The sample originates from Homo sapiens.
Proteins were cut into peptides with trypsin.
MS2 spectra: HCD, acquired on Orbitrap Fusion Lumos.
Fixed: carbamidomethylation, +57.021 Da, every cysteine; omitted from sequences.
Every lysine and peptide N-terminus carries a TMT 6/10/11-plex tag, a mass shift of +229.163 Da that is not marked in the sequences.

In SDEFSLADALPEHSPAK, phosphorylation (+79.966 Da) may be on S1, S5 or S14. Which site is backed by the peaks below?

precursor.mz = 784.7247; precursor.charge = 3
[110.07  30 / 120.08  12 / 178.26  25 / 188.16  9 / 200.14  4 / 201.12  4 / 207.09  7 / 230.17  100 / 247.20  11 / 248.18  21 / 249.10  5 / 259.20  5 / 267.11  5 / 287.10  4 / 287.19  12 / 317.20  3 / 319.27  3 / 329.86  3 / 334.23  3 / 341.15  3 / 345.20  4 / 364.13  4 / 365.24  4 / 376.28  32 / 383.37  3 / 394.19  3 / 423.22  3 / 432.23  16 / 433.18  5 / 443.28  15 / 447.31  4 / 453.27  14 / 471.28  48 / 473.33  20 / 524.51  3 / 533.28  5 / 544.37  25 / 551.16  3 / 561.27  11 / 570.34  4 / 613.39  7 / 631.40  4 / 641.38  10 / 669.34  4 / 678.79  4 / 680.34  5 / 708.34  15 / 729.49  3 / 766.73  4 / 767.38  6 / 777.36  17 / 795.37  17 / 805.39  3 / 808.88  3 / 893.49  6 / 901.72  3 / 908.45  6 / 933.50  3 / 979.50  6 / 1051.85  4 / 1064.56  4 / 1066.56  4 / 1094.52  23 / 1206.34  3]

S14 accounts for b5 at 795.37, b6 at 908.45 and b8 at 1094.52, which S5 cannot do. b2 at 432.23, b5 at 795.37 and b8 at 1094.52 can be explained by S14 but not by S1. S14 bears the modification, and the peptide is SDEFSLADALPEHS[+79.9663]PAK.

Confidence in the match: 99%
Annotation: 110.07: H immonium; 120.08: F immonium; 230.17: tag ion; 317.20: b1; 376.28: y1; 432.23: b2; 447.31: y2; 533.28: a3; 544.37: y3; 561.27: b3; 613.39: y4-H3PO4; 680.34: a4; 708.34: b4; 767.38: a5; 777.36: b5-H2O; 795.37: b5; 908.45: b6; 979.50: b7; 1094.52: b8